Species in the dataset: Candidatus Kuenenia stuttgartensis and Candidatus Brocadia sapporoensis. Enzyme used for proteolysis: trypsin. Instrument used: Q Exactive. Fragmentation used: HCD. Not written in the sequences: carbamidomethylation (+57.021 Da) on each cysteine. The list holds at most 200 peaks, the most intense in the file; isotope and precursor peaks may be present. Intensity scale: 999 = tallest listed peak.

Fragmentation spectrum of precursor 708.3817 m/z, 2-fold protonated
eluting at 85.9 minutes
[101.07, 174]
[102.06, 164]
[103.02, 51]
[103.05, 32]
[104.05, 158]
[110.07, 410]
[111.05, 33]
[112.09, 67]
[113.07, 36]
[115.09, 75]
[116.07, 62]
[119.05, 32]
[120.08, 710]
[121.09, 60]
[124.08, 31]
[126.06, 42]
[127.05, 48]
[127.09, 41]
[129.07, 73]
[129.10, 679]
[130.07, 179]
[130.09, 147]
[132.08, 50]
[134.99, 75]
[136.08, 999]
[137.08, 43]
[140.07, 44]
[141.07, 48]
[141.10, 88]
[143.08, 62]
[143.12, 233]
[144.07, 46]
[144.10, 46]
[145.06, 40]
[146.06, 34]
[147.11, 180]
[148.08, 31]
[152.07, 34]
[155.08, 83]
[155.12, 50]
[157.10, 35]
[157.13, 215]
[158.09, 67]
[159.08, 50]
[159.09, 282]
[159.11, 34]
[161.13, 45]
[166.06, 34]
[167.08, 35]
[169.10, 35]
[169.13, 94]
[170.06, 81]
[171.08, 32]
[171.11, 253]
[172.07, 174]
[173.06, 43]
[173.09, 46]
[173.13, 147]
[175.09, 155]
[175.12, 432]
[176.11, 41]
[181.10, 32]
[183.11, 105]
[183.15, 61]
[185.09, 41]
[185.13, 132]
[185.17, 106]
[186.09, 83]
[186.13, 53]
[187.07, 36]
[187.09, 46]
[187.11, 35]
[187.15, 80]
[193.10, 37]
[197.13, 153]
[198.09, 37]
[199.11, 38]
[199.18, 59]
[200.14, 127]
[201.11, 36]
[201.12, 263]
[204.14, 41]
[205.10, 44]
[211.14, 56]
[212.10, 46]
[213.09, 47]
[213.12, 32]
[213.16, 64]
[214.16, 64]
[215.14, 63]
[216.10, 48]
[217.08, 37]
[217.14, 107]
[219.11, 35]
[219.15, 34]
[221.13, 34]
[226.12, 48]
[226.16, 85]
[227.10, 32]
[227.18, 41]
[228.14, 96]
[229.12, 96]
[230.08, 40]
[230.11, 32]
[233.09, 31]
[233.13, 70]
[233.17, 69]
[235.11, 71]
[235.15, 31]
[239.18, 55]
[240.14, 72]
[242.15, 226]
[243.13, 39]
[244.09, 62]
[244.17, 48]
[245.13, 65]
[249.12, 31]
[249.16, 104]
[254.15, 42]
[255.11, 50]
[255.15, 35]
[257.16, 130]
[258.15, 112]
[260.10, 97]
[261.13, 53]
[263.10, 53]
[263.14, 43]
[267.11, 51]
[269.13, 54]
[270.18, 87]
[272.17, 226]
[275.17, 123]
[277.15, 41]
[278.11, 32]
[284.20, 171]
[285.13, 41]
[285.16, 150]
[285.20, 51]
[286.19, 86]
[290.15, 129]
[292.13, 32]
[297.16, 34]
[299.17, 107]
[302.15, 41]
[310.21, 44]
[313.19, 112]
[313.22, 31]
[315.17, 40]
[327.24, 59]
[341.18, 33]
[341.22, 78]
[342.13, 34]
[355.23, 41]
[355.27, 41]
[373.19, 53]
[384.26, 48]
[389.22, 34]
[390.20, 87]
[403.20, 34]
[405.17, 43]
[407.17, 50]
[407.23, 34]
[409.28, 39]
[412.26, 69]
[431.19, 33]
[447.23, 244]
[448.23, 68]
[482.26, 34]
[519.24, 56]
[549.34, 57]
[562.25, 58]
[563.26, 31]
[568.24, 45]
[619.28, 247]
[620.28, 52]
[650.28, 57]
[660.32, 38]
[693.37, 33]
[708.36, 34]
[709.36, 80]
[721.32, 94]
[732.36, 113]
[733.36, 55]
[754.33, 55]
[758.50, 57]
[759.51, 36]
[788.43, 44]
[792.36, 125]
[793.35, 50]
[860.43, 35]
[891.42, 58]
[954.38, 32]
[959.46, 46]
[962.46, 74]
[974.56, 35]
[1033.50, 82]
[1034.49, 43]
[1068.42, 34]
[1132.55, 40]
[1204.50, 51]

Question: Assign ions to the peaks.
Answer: immonium Q at 101.07, immonium E at 102.06, immonium M at 104.05, y1-H2O at 129.10, y1-NH3 at 130.09, a2 at 143.12, y1 at 147.11, b2 at 171.11, y2-H2O at 257.16, y2-NH3 at 258.15, y2 at 275.17, b3 at 284.20, y3 at 390.20, y4 at 519.24, y5 at 650.28, y6 at 721.32, y7 at 792.36, y9 at 962.46, y10 at 1033.50

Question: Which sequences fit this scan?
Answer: LGIVAAVAAMEDQK (90%)

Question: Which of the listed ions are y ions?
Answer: y1, y2, y3, y4, y5, y6, y7, y9 and y10.

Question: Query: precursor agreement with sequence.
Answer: The error is -0.1 ppm relative to the theoretical m/z of 708.3818.

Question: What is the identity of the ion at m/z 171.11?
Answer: The signal at m/z 171.11 is annotated b2: the first 2 residues (LG), charge 1+.

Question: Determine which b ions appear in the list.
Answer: b2 and b3.